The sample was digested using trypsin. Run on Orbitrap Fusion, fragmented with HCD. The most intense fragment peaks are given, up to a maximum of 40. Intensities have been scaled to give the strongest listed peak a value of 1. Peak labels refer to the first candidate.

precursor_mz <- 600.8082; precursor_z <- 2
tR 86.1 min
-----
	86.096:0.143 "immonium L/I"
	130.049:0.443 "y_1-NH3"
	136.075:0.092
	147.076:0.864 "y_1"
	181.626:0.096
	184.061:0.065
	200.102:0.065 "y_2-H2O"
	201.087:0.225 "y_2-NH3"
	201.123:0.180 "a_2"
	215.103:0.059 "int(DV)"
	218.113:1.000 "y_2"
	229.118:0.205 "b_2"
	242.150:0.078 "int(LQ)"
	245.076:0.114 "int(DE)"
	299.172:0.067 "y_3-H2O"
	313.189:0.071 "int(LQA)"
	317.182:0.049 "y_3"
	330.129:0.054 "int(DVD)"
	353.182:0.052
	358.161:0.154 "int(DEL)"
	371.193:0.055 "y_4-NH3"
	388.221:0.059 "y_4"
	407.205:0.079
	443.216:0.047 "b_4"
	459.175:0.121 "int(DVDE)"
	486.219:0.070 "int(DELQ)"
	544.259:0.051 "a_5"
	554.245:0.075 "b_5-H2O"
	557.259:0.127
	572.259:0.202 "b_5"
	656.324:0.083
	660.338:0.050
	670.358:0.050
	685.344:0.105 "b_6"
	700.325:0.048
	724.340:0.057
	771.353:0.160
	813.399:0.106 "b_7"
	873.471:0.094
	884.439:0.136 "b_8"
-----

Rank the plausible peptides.
1) IDVDELQAVAQ	high